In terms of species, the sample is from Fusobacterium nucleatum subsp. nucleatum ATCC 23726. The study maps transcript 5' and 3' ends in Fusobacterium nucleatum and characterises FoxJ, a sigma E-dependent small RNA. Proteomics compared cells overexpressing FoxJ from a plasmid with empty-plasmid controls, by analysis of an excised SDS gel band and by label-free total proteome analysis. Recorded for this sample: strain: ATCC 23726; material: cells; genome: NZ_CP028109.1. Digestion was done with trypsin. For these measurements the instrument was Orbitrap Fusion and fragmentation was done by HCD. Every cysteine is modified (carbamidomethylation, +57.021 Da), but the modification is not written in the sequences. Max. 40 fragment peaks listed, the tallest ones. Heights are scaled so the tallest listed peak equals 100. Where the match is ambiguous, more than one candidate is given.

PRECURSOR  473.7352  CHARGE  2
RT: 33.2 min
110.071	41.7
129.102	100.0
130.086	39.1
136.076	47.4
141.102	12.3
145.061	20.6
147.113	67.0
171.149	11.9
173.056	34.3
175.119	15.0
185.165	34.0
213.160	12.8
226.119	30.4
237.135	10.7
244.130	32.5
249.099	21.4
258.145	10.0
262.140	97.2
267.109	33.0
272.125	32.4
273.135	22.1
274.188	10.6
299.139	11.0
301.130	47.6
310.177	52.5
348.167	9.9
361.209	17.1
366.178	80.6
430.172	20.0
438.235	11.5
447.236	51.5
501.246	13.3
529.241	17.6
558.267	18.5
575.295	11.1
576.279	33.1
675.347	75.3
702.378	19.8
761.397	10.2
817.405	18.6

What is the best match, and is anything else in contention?
DGVVEHYK
Posterior probability: 99%

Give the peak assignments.
y1: 147.113
y2: 310.177
y3: 447.236
y4: 576.279
y5: 675.347
b2: 173.056
b3: 272.125
y1-H2O: 129.102
y1-NH3: 130.086
y4-H2O: 558.267
a2: 145.061
a3: 244.130
internal-EH-H2O: 249.099
internal-EH: 267.109
internal-HY-CO: 273.135
internal-HY: 301.130
internal-VEH-H2O: 348.167
internal-VEH: 366.178
internal-EHY: 430.172
internal-VEHY: 529.241
immonium H: 110.071
immonium Y: 136.076